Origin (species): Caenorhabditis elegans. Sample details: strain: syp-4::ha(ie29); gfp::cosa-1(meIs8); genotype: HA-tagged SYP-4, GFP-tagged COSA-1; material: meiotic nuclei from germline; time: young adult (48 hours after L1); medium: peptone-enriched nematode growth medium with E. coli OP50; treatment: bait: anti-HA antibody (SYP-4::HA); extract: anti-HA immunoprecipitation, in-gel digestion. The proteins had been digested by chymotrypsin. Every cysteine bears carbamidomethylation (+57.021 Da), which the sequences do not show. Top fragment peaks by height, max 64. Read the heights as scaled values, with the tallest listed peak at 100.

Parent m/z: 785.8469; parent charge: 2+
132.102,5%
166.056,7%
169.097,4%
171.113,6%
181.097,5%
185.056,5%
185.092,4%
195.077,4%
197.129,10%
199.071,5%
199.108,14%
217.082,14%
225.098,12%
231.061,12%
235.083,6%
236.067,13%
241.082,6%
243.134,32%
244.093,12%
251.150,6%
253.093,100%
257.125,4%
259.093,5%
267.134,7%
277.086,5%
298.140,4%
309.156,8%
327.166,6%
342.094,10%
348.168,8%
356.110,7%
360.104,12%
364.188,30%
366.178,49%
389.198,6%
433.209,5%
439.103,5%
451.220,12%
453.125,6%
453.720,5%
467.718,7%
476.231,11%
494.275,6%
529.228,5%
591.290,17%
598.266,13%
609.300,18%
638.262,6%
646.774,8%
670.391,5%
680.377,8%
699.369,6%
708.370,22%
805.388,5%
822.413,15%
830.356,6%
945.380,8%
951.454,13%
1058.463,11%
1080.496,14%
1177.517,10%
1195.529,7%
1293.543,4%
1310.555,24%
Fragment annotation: [(132.102, "y1"), (253.093, "b2"), (366.178, "b3"), (494.275, "b4"), (609.300, "b5"), (708.370, "b6"), (822.413, "b7"), (951.454, "b8"), (476.231, "b8²⁺"), (1080.496, "b9"), (1195.529, "b10"), (598.266, "b10²⁺"), (1310.555, "b11"), (243.134, "y2-H2O"), (235.083, "b2-H2O"), (348.168, "b3-H2O"), (591.290, "b5-H2O"), (805.388, "b7-NH3"), (467.718, "b8-NH3²⁺"), (1177.517, "b10-H2O"), (646.774, "b11-H2O²⁺"), (225.098, "a2"), (680.377, "a6"), (231.061, "int(DD)"), (241.082, "int(EE-H2O)"), (244.093, "int(NE)"), (251.150, "int(HL)"), (259.093, "int(EE)"), (342.094, "int(EDD-H2O)"), (360.104, "int(EDD)")]
Candidates, best first: {"DHLKDVNEEDDEL": "99%"}
Chemical formula: C64H99N17O29; Intensity explained: 65%; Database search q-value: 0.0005; Taxon: Caenorhabditis elegans; Order not shown by the fragments: D1-H2